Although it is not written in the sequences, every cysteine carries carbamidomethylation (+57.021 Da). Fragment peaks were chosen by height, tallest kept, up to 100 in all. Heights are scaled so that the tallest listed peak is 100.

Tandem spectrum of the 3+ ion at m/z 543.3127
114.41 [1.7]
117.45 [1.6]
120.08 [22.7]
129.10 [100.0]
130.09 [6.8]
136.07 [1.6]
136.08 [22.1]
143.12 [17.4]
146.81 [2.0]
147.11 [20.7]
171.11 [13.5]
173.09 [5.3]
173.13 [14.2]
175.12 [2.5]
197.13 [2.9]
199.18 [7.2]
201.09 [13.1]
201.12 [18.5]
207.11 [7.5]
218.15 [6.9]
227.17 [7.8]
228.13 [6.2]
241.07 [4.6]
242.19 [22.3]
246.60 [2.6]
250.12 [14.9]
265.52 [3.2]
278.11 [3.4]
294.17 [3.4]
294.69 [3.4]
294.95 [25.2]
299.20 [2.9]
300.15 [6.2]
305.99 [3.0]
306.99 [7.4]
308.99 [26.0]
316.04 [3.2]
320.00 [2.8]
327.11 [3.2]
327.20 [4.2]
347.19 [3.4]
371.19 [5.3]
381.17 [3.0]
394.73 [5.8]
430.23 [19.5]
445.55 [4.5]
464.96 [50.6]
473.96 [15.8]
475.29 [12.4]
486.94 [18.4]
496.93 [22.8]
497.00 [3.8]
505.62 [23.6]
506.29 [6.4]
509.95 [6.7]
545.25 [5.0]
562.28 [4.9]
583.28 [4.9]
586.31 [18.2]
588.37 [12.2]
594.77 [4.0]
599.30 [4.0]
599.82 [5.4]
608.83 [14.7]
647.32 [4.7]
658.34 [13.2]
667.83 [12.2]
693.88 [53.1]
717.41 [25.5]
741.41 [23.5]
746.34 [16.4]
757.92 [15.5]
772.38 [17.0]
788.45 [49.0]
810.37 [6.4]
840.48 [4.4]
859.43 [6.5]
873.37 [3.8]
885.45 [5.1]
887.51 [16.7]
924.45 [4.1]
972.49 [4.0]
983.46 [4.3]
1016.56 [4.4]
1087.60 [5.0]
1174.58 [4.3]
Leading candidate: LKGLEAEVAELKAEK (98%)
PTMs: none | Chemical formula: C72H126N18O24 | Matched intensity: 43% | Taxon: Homo sapiens | Order taken from the database: A13-E14
Peak labels:
129.10 y1-H2O
130.09 y1-NH3
147.11 y1
242.19 b2
294.69 y5^2+
299.20 b3
300.15 int. GLE
347.19 y3
371.19 int. GLEA
394.73 y7^2+
475.29 y4
505.62 y14^3+
588.37 y5
599.82 y11-H2O^2+
608.83 y11^2+
693.88 y13^2+
717.41 y6
741.41 b7
757.92 y14^2+
788.45 y7
840.48 b8
887.51 y8
1016.56 y9
1087.60 y10

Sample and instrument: The sample is from Homo sapiens. Digestion: trypsin. Fragment ions were generated by HCD.